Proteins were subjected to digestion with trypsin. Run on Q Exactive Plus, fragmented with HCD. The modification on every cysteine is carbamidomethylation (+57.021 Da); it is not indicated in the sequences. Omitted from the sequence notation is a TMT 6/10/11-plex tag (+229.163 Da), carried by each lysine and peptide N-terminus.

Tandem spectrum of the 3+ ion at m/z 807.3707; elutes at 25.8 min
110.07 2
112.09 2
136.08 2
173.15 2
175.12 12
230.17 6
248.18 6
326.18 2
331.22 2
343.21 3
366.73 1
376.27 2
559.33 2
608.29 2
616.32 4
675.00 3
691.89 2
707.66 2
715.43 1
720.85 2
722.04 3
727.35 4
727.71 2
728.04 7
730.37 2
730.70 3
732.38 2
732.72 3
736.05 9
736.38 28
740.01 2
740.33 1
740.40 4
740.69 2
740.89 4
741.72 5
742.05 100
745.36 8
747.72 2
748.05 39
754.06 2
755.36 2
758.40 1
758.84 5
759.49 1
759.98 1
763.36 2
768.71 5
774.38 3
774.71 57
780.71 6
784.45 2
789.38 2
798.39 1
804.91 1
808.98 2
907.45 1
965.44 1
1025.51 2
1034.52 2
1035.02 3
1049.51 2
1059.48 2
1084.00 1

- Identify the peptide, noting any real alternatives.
  1. TVERS(ph)VGS(ph)RAQDEWSPAR (confident)

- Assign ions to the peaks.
  774.71 [p-H3PO4^3], 175.12 [y1], 745.36 [y6], 230.17 [tag ion], 616.32 [y5], 727.35 [y6-H2O], 343.21 [y3], 789.38 [b12-H3PO4^2], 559.33 [b3], 720.85 [y13-H3PO4^2], 326.18 [y3-NH3], 1059.48 [y9], 112.09 [immonium R-NH3], 784.45 [b5-H3PO4], 608.29 [y10^2], 331.22 [b1], 715.43 [b4]

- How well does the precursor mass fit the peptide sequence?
  Error in ppm: +0.7 (calculated m/z 807.3701).